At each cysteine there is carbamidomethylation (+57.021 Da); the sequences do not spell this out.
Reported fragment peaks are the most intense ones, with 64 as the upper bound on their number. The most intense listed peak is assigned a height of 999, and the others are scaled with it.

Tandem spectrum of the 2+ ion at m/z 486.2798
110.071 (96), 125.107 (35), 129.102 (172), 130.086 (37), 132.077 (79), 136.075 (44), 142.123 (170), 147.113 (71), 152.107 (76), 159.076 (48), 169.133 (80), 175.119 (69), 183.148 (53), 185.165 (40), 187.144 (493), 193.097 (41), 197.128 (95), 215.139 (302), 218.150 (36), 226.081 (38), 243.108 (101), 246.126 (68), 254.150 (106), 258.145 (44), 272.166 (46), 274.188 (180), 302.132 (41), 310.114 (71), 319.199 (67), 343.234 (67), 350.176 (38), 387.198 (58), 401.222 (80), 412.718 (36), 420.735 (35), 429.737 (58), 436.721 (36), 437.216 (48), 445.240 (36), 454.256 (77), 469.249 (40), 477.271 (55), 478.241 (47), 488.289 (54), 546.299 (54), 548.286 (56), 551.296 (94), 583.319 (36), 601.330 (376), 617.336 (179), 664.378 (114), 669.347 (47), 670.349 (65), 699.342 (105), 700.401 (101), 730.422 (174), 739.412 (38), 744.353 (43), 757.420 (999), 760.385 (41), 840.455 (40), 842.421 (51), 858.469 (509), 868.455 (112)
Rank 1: LTGVNPATAK
Assignment confidence: almost certain
Explained intensity: 55% | Measured neutral mass: 970.545 Da
Ions assigned:
| m/z | ion |
|---|---|
| 129.102 | y1-H2O |
| 130.086 | y1-NH3 |
| 147.113 | y1 |
| 159.076 | int TG |
| 187.144 | a2 |
| 197.128 | b2-H2O |
| 215.139 | b2 |
| 218.150 | y2 |
| 254.150 | b3-H2O |
| 258.145 | int TGV |
| 319.199 | y3 |
| 420.735 | y9-H2O++ |
| 429.737 | y9++ |
| 477.271 | p-H2O++ |
| 583.319 | y6-H2O |
| 601.330 | y6 |
| 700.401 | y7 |
| 739.412 | y8-H2O |
| 757.420 | y8 |
| 840.455 | y9-H2O |
| 858.469 | y9 |
Likely co-fragmented peptide: NQIAQSGVR (2+), giving y1 175.119, b2 243.108, y2 274.188, y5 546.299, y6 617.336, b7 699.342, y7 730.422

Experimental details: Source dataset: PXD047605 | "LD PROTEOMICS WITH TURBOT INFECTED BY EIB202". Sample: Scophthalmus maximus. The sample: material: liver lipid droplets; time: 48 hours post-injection; treatment: PBS injection (control). Digested with trypsin. Instrument: Q Exactive HF, HCD.